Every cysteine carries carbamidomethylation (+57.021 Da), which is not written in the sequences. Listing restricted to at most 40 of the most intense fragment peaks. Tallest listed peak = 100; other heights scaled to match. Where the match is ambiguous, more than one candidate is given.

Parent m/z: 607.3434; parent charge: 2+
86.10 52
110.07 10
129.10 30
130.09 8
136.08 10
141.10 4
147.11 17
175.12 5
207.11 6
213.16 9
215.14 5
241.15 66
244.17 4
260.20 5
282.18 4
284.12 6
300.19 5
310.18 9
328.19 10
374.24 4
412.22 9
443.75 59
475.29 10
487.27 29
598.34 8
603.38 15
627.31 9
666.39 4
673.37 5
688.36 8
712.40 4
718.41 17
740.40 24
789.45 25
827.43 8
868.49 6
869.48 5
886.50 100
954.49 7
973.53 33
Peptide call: LDVNN(deam)AIVNIK, probability 40% / LDVN(deam)NAIVNIK, probability 30% / LDVNNAIVN(deam)IK, probability 20%
Same sequence; the site is what is uncertain.
Measured neutral mass: 1212.672 Da
Ion assignments (top candidate): 86.10 immonium L/I; 129.10 y1-H2O; 130.09 y1-NH3; 147.11 y1; 213.16 int IV; 260.20 y2; 300.19 a3; 310.18 b3-H2O; 328.19 b3; 374.24 y3; 443.75 y8++; 598.34 prec-H2O++; 869.48 y8-NH3; 886.50 y8; 954.49 b9

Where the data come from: The sample was prepared from Borreliella burgdorferi. Sample conditions: run type: fraction series; strain: B31-5A4; extract: total proteome, high pH reversed-phase fractionation; fraction: fraction 3.